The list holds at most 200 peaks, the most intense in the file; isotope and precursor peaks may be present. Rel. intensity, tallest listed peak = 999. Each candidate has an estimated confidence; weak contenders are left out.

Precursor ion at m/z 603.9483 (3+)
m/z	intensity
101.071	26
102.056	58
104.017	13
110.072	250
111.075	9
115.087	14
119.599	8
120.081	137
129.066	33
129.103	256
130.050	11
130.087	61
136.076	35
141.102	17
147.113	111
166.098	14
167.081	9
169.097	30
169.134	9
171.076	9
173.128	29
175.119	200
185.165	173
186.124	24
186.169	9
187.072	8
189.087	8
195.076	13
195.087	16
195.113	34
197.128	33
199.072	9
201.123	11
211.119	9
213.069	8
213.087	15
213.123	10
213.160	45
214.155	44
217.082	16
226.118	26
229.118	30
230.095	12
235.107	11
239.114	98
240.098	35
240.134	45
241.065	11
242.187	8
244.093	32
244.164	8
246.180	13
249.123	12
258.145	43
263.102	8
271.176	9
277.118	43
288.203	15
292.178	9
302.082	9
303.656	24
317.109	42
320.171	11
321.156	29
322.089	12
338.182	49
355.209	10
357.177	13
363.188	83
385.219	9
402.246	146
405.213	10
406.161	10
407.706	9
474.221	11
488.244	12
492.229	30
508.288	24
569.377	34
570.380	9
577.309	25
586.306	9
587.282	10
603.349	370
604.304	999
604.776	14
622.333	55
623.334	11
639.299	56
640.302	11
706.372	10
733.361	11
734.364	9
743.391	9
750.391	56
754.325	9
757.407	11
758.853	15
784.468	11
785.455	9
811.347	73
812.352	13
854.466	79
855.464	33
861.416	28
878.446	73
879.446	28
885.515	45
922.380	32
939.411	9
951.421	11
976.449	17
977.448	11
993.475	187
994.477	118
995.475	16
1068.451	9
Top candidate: HTVKFEEQGDFESEK - very high, 98%
Mods: none | Theoretical neutral mass: 1808.8217 Da | Bonds covered: 10 of 14 | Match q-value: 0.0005 | Protein: Oxysterol-binding protein-related protein 8 (OSBPL8, Q9BZF1) | Protein positions: 671-685 | Taxon: Homo sapiens
Matched peaks: 147.113 [y1], 363.188 [y3], 492.229 [y4], 639.299 [y5], 754.325 [y6], 811.347 [y7], 939.411 [y8], 1068.451 [y9], 239.114 [b2], 338.182 [b3], 129.103 [y1-H2O], 130.087 [y1-NH3], 258.145 [y2-H2O], 474.221 [y4-H2O], 922.380 [y8-NH3], 320.171 [b3-H2O], 211.119 [a2], 405.213 [KFE internal], 406.161 [FEE internal], 101.071 [Q immonium], 102.056 [E immonium], 110.072 [H immonium], 120.081 [F immonium], 111.075 [H immonium isotope], 640.302 [y5 isotope], 812.352 [y7 isotope]

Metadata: Sample details: material: SDS-PAGE gel band of immunoprecipitate; treatment: immunoprecipitation with monoclonal antibody; extract: antibody pull-down, in-gel digest. Digest: trypsin. Frag. method: HCD.